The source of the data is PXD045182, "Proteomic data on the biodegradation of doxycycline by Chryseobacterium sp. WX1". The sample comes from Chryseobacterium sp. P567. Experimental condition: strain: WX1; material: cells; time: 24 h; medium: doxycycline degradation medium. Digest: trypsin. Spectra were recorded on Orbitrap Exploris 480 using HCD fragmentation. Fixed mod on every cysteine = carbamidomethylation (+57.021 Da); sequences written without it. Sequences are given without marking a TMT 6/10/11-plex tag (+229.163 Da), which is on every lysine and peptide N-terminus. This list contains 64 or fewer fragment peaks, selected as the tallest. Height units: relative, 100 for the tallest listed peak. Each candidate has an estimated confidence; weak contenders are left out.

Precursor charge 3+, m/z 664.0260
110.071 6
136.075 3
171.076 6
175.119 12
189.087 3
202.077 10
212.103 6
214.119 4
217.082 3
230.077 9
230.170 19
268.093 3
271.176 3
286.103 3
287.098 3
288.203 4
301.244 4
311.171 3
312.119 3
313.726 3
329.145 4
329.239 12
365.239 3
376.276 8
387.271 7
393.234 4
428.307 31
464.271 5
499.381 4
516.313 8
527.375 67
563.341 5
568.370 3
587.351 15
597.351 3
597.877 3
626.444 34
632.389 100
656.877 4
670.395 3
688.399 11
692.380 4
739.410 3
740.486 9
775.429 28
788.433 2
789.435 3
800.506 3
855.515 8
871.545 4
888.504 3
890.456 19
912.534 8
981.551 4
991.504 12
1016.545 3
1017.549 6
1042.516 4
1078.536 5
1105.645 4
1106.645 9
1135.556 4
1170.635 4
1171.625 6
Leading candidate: VVVVNDGSTDGTSEIIR
P(correct): 99%
PTMs: only the fixed ones
Monoisotopic mass: 1989.0581 Da
Mass error: -1.0 ppm
Matched intensity: 53%
Bonds covered: 12 of 16
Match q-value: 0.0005
From protein: Glycosyltransferase (CRDW_37100, A0ABM8KBD0)
Location: 33-49
Neutral mass: 1989.056 Da
Residues whose order the peaks leave open: G11-I15
Marked peaks: 171.076 ST-H2O internal, 175.119 y1, 189.087 ST internal, 214.119 VN internal, 217.082 TD internal, 230.077 ND internal, 230.170 intact tag, 271.176 y2-NH3, 287.098 NDG internal, 288.203 y2, 301.244 a1, 329.145 VND internal, 329.239 b1, 428.307 b2, 499.381 a3, 527.375 b3, 626.444 b4, 740.486 b5, 775.429 y7, 855.515 b6, 890.456 y8, 912.534 b7, 981.551 b8-H2O, 991.504 y9, 1078.536 y10, 1135.556 y11